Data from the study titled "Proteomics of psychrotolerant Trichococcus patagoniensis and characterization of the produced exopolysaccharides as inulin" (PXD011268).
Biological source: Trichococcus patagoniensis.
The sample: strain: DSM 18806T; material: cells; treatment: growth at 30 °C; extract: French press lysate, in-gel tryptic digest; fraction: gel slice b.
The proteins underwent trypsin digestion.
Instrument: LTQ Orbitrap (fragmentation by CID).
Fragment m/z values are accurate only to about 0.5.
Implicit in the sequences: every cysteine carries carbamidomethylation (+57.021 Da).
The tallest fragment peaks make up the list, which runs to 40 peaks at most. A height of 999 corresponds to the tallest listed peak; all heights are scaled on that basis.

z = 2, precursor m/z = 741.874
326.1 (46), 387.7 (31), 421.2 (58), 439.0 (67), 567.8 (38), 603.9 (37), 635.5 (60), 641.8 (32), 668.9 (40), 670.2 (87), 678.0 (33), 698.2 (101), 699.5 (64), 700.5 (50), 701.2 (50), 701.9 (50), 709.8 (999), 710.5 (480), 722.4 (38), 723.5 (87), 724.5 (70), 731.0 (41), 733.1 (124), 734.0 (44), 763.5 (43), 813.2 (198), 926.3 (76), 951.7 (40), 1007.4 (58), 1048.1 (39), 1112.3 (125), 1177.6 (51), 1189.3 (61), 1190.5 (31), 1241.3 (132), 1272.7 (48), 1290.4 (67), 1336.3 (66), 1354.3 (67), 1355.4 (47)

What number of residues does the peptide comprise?
A total of 11 residues.

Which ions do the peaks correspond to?
- y6, 813.2
- y7 +I, 926.3
- y8 +W, 1112.3
- y9 +E, 1241.3
- y10 +L, 1354.3
- b5, 670.2
- b9, 1189.3
- y3-18, 439.0
- b9 M+1, 1190.5
- y10 M+1, 1355.4

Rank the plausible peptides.
KLEWINNQYM[+15.9949]K
Chance of being right: 0.99

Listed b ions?
b5 and b9.